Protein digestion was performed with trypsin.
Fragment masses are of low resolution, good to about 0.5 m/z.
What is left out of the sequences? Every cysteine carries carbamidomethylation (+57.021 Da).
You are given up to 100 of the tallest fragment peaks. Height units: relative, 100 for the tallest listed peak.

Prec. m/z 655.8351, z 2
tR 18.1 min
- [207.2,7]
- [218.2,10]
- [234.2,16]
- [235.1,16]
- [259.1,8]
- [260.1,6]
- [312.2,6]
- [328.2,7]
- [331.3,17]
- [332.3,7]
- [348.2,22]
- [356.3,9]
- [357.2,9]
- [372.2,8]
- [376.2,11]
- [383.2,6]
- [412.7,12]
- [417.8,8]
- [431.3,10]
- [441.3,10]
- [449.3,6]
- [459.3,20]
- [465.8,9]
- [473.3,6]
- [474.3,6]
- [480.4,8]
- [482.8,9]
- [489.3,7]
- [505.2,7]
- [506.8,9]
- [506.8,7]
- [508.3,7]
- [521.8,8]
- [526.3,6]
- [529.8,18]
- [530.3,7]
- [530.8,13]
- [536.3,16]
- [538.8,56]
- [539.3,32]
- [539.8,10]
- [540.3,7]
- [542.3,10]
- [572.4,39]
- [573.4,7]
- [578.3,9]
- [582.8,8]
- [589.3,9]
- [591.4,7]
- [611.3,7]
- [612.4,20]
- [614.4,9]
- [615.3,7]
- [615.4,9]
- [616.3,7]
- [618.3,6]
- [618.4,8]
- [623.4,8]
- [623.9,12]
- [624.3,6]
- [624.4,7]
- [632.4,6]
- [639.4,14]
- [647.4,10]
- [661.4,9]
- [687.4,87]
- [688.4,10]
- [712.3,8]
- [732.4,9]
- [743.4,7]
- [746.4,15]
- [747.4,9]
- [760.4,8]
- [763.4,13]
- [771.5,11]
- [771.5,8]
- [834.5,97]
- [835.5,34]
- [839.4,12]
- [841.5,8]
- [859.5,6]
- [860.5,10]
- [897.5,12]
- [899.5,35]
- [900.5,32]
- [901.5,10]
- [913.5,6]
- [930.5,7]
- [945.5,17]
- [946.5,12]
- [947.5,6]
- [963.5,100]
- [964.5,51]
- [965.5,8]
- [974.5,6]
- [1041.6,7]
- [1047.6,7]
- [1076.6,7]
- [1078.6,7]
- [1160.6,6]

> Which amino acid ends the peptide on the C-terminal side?
Lysine [K].

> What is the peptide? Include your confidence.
{"SFIEM[Oxidation]DLQLAK": 0.99}

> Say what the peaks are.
{"y2+": 218.2, "y3+": 331.3, "y4+": 459.3, "y5+": 572.4, "y6+": 687.4, "y7+": 834.5, "y7++": 417.8, "y8+": 963.5, "y9++": 538.8, "y10++": 612.4, "b2+": 235.1, "b3+": 348.2, "b5+": 624.3, "y4-H2O+": 441.3, "y8-H2O+": 945.5, "a2+": 207.2, "a4+": 449.3, "y5+ isotope": 573.4, "y6+ isotope": 688.4, "y7+ isotope": 835.5, "y8+ isotope": 964.5}

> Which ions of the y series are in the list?
y2, y3, y4, y5, y6, y7, y8, y9 and y10.